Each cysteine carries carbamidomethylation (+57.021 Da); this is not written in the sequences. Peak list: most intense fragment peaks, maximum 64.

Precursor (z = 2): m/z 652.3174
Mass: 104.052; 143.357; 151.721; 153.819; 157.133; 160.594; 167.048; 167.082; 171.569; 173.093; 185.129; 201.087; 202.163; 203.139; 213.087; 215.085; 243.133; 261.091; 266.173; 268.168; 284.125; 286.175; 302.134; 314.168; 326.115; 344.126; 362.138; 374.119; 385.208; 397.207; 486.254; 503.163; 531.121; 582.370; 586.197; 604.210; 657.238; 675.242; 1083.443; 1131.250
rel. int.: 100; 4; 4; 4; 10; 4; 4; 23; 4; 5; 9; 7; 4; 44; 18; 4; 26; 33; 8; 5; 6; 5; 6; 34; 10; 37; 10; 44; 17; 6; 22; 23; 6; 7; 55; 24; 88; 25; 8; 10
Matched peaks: y2 +IA 203.139; b3 +(-17.03)-QMM 374.119; b4 +E 503.163; b5 +T 604.210; b6 +A 675.242; y2-H2O 185.129; b5-H2O 586.197; b6-H2O 657.238; a2 215.085; int. TA 173.093; int. EA 201.087; int. LE 243.133; int. ME 261.091; int. TAL-H2O 268.168; int. ETA-H2O 284.125; int. TAL 286.175; int. ETA 302.134; int. ALE 314.168; int. MET-H2O 344.126; int. MET 362.138; int. ALEA 385.208; immonium M 104.052
First choice: (-17.03)-QMMETALEAIIA, 90%
Formula: C56H94N12O19S2
Monoisotopic mass: 1302.6200 Da
Protein match: Uridine phosphorylase (deoD, A0A0B7GV64)
Residues: 222-233
Precursor neutral mass: 1302.620 Da
Order not shown by the fragments: Q1-M3, L7-I10, I11-A12

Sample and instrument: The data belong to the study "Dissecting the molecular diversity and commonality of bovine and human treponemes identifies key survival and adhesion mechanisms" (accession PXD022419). Sample conditions: material: cell pellet. The protease here was trypsin. Note that the instrument was Q Exactive.